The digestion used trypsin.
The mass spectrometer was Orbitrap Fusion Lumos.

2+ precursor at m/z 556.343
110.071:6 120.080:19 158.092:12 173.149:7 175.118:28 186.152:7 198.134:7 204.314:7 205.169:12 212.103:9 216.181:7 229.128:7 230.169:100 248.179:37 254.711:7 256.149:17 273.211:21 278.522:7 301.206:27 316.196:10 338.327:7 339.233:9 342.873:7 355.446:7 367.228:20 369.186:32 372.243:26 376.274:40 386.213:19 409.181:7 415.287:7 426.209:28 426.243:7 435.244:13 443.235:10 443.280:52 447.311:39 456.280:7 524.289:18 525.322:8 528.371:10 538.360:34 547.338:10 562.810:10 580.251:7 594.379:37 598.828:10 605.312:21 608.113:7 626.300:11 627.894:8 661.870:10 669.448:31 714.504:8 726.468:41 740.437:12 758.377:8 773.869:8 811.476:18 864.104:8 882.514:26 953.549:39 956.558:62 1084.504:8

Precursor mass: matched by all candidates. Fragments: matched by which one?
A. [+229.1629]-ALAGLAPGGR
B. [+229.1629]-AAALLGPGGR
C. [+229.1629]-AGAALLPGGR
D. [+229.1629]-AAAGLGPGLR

B fits best. The matched b and y ions number 6 for A, 10 for B, 5 for C and 6 for D.

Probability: 0.99
Peak annotations: y1 = 175.12, y4 = 386.21, y5 = 443.24, y8 = 740.44, y9 = 811.48, b1 = 301.21, b2 = 372.24, b3 = 443.28, b5 = 669.45, b6 = 726.47, y1-NH3 = 158.09, y4-NH3 = 369.19, y5-NH3 = 426.21, a1 = 273.21, a3 = 415.29, parent-H2O²⁺ = 547.34, int GPG = 212.10, tag ion = 230.17